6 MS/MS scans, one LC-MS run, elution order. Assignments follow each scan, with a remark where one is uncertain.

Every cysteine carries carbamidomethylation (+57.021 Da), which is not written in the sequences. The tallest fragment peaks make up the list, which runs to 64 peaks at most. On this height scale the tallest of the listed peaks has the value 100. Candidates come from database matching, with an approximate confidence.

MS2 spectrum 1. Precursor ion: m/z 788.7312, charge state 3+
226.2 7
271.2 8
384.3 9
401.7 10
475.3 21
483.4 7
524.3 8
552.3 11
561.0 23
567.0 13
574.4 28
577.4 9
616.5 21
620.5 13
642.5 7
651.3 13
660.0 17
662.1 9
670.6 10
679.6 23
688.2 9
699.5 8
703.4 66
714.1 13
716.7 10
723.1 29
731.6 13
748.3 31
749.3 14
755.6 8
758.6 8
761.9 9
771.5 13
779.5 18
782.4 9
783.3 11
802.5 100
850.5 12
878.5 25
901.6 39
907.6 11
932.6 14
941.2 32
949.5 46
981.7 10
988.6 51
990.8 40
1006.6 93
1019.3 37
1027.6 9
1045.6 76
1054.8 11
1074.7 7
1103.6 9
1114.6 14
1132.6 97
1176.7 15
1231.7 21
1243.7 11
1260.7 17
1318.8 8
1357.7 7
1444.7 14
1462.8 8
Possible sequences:
1) VGNLVHEEAGPQSGSVVEVYHR at M+1 | confident
Elemental formula: C102H159N31O34; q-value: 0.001
Explained peaks: 271.2 b3 | 384.3 b4 | 475.3 y3 | 483.4 b5 | 552.3 b11 2+ | 567.0 y10 2+ | 574.4 y4 | 616.5 b12 2+ | 620.5 b6 | 660.0 b13 2+ | 670.6 y12-H2O 2+ | 679.6 y12 2+ or b14-H2O 2+ | 703.4 y5 | 723.1 b15-H2O 2+ | 755.6 y21 3+ | 802.5 y6 | 850.5 a8 | 878.5 b8 | 901.6 y7 | 941.2 y17 2+ | 949.5 b9 | 981.7 y18-H2O 2+ | 988.6 y8 | 990.8 y18 2+ | 1006.6 b10 | 1027.6 y9-H2O | 1045.6 y9 | 1103.6 b11 | 1114.6 y10-H2O | 1132.6 y10 | 1231.7 b12 | 1243.7 y11-NH3 | 1260.7 y11 | 1318.8 b13 | 1444.7 b15-H2O | 1462.8 b15

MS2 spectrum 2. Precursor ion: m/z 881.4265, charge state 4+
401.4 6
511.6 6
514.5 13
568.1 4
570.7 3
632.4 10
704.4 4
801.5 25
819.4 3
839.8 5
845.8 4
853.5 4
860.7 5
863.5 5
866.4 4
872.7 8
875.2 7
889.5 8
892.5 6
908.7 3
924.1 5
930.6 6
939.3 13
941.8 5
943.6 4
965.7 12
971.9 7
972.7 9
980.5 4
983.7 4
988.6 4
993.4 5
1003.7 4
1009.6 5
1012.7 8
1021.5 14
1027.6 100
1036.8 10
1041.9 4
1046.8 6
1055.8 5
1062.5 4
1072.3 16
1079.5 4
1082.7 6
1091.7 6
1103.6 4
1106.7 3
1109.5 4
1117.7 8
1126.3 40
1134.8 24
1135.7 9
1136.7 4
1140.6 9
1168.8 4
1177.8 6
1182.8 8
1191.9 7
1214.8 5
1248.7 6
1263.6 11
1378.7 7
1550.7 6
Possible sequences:
1) MGRGETPYEIEN[+0.9840]GDKVVFSASIIPEPTNEGQR at M+1 | fairly confident
Elemental formula: C151H237N41O54S
Explained peaks: 401.4 y7 2+ | 514.5 y9 2+ | 632.4 b6 or b11 2+ | 704.4 y6 | 801.5 y7 | 889.5 b16 2+ | 892.5 b8 | 939.3 b17 2+ | 1012.7 b18 2+ | 1021.5 b9 | 1027.6 y9 | 1091.7 b20 2+ | 1126.3 b21-H2O 2+ | 1134.8 b10 or b21 2+ | 1140.6 y10 | 1182.8 b22-H2O 2+ | 1191.9 b22 2+ | 1263.6 b11 | 1378.7 b12 | 1550.7 b14

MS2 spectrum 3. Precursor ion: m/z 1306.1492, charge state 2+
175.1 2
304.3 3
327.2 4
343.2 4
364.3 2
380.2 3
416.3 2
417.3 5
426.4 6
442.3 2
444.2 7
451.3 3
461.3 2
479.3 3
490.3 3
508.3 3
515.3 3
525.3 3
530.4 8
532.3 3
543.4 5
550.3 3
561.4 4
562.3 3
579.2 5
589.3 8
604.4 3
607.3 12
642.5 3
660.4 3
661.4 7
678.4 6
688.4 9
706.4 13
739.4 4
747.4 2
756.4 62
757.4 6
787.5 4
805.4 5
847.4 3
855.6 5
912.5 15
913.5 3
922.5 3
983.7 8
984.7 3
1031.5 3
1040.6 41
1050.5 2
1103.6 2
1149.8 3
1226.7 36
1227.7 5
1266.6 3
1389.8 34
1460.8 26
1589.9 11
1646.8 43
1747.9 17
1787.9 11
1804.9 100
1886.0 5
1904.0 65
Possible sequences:
1) VYTDAGVVGTGEAYWGAGVPELIER at M+2 | confident
Elemental formula: C118H177N29O38
Explained peaks: 175.1 y1 | 304.3 y2 | 364.3 b3 | 417.3 y3 | 451.3 a4 | 461.3 b4-H2O | 479.3 b4 | 530.4 y4 | 532.3 b5-H2O | 550.3 b5 | 579.2 a6 | 589.3 b6-H2O | 607.3 b6 | 642.5 y5-NH3 | 678.4 a7 | 688.4 b7-H2O | 706.4 b7 | 739.4 y6-NH3 | 756.4 y6 | 757.4 y6 iso1 | 787.5 b8-H2O | 805.4 b8 | 855.6 y7 | 912.5 y8 | 913.5 y8 iso1 | 983.7 y9 | 984.7 y9 iso1 | 1040.6 y10 | 1226.7 y11 | 1227.7 y11 iso1 | 1389.8 y12 | 1460.8 y13 | 1589.9 y14 | 1646.8 y15 | 1747.9 y16 | 1787.9 y17-NH3 | 1804.9 y17 | 1886.0 y18-H2O | 1904.0 y18

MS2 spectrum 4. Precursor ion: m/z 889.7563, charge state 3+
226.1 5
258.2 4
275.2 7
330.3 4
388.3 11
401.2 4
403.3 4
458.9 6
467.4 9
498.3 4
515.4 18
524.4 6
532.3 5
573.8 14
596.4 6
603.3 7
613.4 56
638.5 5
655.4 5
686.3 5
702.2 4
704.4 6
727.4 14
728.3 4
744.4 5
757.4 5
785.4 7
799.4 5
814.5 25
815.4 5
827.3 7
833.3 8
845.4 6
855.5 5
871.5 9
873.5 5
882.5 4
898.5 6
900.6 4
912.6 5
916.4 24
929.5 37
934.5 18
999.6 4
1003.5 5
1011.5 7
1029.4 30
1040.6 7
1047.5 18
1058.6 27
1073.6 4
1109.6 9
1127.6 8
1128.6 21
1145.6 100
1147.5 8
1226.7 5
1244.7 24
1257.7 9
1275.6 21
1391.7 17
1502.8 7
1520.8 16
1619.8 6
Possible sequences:
1) MAAEEATETLVEFVSEDSNPQLQK at M+1 | confident
Elemental formula: C113H180N28O44S; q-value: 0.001
Explained peaks: 258.2 y2-NH3 | 275.2 y2 | 388.3 y3 | 403.3 b4 | 498.3 y4-H2O | 532.3 b5 | 596.4 y5-NH3 | 603.3 b6 | 613.4 y5 | 638.5 b12 2+ | 686.3 b7-H2O | 704.4 b7 | 727.4 y6 | 728.3 y6 iso1 | 814.5 y7 | 833.3 b8 | 916.4 b9-H2O | 929.5 y8 | 934.5 b9 | 1029.4 b10-H2O | 1040.6 y9-H2O | 1047.5 b10 | 1058.6 y9 | 1127.6 y10-H2O | 1128.6 b11-H2O or y10-NH3 | 1145.6 y10 | 1226.7 y11-H2O | 1244.7 y11 | 1257.7 b12-H2O | 1275.6 b12 | 1391.7 y12 | 1502.8 y13-H2O | 1520.8 y13 | 1619.8 y14

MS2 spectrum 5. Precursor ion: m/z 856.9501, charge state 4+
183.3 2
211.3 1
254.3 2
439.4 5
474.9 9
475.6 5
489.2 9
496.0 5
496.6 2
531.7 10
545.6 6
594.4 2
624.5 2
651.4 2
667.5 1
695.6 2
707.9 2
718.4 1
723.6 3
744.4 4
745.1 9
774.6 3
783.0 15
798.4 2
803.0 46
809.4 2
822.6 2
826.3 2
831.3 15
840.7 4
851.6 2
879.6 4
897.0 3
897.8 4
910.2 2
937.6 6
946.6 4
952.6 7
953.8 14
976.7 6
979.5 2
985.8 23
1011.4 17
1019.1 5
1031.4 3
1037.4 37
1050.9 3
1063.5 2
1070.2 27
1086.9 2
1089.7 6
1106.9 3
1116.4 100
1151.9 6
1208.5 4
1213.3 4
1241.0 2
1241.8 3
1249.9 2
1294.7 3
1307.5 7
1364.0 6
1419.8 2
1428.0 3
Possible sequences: not identified

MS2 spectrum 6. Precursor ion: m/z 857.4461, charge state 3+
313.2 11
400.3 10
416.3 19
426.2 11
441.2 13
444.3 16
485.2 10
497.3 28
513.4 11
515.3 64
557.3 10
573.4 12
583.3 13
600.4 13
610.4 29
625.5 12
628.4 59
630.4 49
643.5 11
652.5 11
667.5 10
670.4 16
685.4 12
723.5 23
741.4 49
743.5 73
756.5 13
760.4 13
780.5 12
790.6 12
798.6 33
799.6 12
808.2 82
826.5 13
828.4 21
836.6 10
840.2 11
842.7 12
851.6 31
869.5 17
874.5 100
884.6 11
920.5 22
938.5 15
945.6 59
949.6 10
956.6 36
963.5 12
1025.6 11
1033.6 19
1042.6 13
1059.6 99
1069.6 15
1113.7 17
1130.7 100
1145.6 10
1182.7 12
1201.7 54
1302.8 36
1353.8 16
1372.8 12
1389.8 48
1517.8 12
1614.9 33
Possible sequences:
1) DGSLAALLGASPGASTAANAMIDVLQR | confident
Elemental formula: C108H184N32O38S; Precursor mass error: -0.2 ppm; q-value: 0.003
Explained peaks: 416.3 y3 | 426.2 b5-H2O | 444.3 b5 | 497.3 y4-H2O or b6-H2O | 515.3 y4 or b6 | 610.4 b7-H2O | 628.4 b7 | 630.4 y5 | 685.4 b16 2+ | 723.5 b8-H2O | 741.4 b8 | 743.5 y6 | 756.5 b18 2+ | 780.5 b9-H2O | 798.6 b9 | 799.6 b9 iso1 | 808.2 y16 2+ | 869.5 b10 | 874.5 y7 | 938.5 b11-H2O | 945.6 y8 | 956.6 b11 | 1025.6 a12 | 1042.6 y9-NH3 | 1059.6 y9 | 1113.7 y10-NH3 | 1130.7 y10 | 1201.7 y11 | 1302.8 y12 | 1389.8 y13 | 1517.8 y15 | 1614.9 y16

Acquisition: Conditions of this sample: run type: fraction series; organism: Candidatus Nanohaloarchaeum antarcticus with Halorubrum lacusprofundi (enrichment co-culture); material: cells (whole cell protein extract); extract: SDS-PAGE gel slice, in-gel trypsin digest; fraction: gel slice 52-95 kDa. The protease here was trypsin. These spectra were measured on Orbitrap Fusion Lumos. MS2 resolution: low (0.5 m/z tolerance).